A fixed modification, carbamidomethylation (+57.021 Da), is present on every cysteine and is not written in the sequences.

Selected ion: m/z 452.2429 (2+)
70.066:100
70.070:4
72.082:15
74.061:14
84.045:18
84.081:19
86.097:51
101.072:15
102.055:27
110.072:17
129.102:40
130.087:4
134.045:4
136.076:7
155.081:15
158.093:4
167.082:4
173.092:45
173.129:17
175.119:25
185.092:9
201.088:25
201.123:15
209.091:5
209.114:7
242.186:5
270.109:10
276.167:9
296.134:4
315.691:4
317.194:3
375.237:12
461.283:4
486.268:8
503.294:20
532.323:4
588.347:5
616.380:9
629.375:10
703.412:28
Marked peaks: {"175.119": "y1", "276.167": "y2", "375.237": "y3", "503.294": "y4", "616.380": "y5", "703.412": "y6", "201.088": "b2", "158.093": "y1-NH3", "486.268": "y4-NH3", "270.109": "b3-H2O", "173.092": "a2", "173.129": "internal SL-CO", "201.123": "internal SL", "72.082": "V immonium", "74.061": "T immonium", "84.045": "E-H2O immonium", "86.097": "L/I immonium", "101.072": "Q immonium", "102.055": "E immonium"}
First choice: AESLQVTR
Match confidence: 99%
PTMs: none | Formula: C37H66N12O14 | Monoisotopic mass: 902.4821 Da | Precursor mass error: -12.0 ppm | Matched intensity: 57% | Cleavages seen: 6 of 7 | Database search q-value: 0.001 | Protein: Vesicle-fusing ATPase (NSF, A0ABI7Y1H0) | Precursor neutral mass: 902.471 Da | Order taken from the database: A1-E2

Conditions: Sample origin: Felis catus. Sample conditions: material: brain tissue; health: healthy. The digesting enzyme was trypsin. The mass spectrometer used was Q Exactive HF, with HCD as the fragmentation method.